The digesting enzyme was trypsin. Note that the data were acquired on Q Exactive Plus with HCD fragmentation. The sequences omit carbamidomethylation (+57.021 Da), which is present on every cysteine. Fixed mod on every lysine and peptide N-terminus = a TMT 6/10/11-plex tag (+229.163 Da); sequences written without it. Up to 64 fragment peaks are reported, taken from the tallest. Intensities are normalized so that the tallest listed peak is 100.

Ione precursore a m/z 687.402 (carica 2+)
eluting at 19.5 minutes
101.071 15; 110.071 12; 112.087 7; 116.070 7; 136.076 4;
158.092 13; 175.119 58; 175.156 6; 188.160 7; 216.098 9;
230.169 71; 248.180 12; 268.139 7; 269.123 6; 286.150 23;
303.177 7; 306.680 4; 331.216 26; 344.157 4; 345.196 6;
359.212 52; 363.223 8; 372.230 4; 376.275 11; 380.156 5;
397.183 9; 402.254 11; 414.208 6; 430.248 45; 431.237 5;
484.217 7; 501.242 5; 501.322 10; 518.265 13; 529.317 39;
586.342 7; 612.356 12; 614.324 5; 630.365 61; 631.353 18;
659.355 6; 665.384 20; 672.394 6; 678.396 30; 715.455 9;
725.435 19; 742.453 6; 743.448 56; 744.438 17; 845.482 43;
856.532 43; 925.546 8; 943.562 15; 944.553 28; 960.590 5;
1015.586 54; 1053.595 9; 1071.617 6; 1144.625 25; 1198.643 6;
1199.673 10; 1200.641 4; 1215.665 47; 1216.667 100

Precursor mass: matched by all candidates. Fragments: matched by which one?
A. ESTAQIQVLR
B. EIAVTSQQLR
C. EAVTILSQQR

Pick C, EAVTILSQQR. Series b and y, matched ions: 4 for A, 6 for B and 18 for C.

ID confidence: confident
Peak identities:
ion	m/z
Imm-Q	101.07
Imm-R-NH3	112.09
y1-NH3	158.09
y1	175.12
int. SQ	216.10
tag ion	230.17
y2-NH3	286.15
y2	303.18
a1	331.22
int. SQQ	344.16
b1	359.21
a2	402.25
y3-NH3	414.21
b2	430.25
y3	431.24
y4-NH3	501.24
a3	501.32
y4	518.27
b3	529.32
b4-H2O	612.36
y5-NH3	614.32
b4	630.37
y5	631.35
precursor-H2O++	678.40
a5	715.46
b5-H2O	725.44
b5	743.45
y6	744.44
y7	845.48
b6	856.53
b7-H2O	925.55
b7	943.56
y8	944.55
y9	1015.59
b8	1071.62
b9	1199.67